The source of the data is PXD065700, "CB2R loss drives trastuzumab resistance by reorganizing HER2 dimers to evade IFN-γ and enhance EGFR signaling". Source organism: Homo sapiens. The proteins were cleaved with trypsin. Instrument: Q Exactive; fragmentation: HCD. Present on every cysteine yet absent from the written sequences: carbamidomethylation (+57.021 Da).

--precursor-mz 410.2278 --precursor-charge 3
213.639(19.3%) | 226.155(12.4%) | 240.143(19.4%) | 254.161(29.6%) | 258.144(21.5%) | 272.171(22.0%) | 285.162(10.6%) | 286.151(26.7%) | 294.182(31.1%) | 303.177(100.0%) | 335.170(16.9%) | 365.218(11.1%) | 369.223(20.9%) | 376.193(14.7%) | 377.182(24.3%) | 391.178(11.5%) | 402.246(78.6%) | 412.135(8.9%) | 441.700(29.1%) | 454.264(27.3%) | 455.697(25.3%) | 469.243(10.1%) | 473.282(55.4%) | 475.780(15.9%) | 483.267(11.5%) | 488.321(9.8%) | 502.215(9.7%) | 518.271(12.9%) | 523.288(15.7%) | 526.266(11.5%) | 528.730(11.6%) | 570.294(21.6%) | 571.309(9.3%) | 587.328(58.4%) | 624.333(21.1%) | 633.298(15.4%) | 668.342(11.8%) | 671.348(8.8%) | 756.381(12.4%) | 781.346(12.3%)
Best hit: KEPVSTNAVQR
Probability correct: 99%
Next best: nothing close
PTMs: none
Formula: C51H89N17O18
Theoretical neutral mass: 1227.6571 Da
Mass error: +3.6 ppm
Bonds covered: 6 of 10
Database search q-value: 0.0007
Protein: Pseudouridylate synthase RPUSD4, mitochondrial (RPUSD4, Q96CM3)
Protein positions: 61-71
Measured neutral mass: 1227.662 Da
Residues whose order the peaks leave open: K1-E2, P3-V4, S5-T6, Q10-R11
Assignments:
213.639(19.3%) <n/a> | 226.155(12.4%) <n/a> | 240.143(19.4%) <n/a> | 254.161(29.6%) <n/a> | 258.144(21.5%) <b2> | 272.171(22.0%) <n/a> | 285.162(10.6%) <n/a> | 286.151(26.7%) <y2-NH3> | 294.182(31.1%) <n/a> | 303.177(100.0%) <y2> | 335.170(16.9%) <n/a> | 365.218(11.1%) <n/a> | 369.223(20.9%) <n/a> | 376.193(14.7%) <n/a> | 377.182(24.3%) <n/a> | 391.178(11.5%) <n/a> | 402.246(78.6%) <y3> | 412.135(8.9%) <n/a> | 441.700(29.1%) <n/a> | 454.264(27.3%) <b4> | 455.697(25.3%) <n/a> | 469.243(10.1%) <n/a> | 473.282(55.4%) <y4> | 475.780(15.9%) <n/a> | 483.267(11.5%) <n/a> | 488.321(9.8%) <n/a> | 502.215(9.7%) <n/a> | 518.271(12.9%) <n/a> | 523.288(15.7%) <b5-H2O> | 526.266(11.5%) <n/a> | 528.730(11.6%) <n/a> | 570.294(21.6%) <y5-NH3> | 571.309(9.3%) <n/a> | 587.328(58.4%) <y5> | 624.333(21.1%) <b6-H2O> | 633.298(15.4%) <n/a> | 668.342(11.8%) <n/a> | 671.348(8.8%) <y6-NH3> | 756.381(12.4%) <b7> | 781.346(12.3%) <n/a>